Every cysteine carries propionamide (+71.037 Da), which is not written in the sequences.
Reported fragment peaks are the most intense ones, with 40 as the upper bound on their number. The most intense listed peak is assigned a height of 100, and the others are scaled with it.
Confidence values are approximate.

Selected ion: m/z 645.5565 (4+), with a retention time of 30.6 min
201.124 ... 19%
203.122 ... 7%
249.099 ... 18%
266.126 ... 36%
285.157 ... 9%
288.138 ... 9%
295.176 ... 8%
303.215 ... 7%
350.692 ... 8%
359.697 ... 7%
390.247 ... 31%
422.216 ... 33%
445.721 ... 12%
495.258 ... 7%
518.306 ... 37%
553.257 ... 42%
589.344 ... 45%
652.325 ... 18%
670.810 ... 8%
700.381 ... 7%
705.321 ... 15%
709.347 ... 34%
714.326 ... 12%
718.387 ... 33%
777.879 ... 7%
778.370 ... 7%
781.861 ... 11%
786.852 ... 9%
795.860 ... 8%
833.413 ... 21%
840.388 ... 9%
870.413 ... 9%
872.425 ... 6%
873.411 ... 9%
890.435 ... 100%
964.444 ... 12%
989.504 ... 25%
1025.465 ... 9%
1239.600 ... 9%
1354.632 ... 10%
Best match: HQGVMVGMGQK[Lactyl]DSYVGDEAQSKR (0.75)
Measured neutral mass: 2578.197 Da
Peak identities:
* 303.215 = y(2)
* 390.247 = y(3)
* 518.306 = y(4)
* 589.344 = y(5)
* 295.176 = y(5)²⁺
* 718.387 = y(6)
* 359.697 = y(6)²⁺
* 833.413 = y(7)
* 890.435 = y(8)
* 445.721 = y(8)²⁺
* 989.504 = y(9)
* 495.258 = y(9)²⁺
* 1239.600 = y(11)
* 1354.632 = y(12)
* 777.879 = y(13)²⁺
* 870.413 = y(15)²⁺
* 964.444 = y(17)²⁺
* 266.126 = b(2)
* 422.216 = b(4)
* 553.257 = b(5)
* 652.325 = b(6)
* 709.347 = b(7)
* 840.388 = b(8)
* 1025.465 = b(10)
* 670.810 = b(12)²⁺
* 714.326 = b(13)²⁺
* 795.860 = b(14)²⁺
* 700.381 = y(6)-H2O
* 350.692 = y(6)-H2O²⁺
* 872.425 = y(8)-H2O
* 873.411 = y(8)-NH3
* 249.099 = b(2)-NH3
* 705.321 = b(13)-H2O²⁺
* 786.852 = b(14)-H2O²⁺
* 285.157 = internal QGV
* 288.138 = internal GVM

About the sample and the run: The sample derives from Homo sapiens. Conditions of this sample: material: primary hepatic stellate cells; treatment: vehicle (PBS); time: 1 h; extract: anti-His tag co-immunoprecipitation. Enzyme used for proteolysis: trypsin. For these measurements the instrument was Orbitrap Fusion and fragmentation was done by HCD.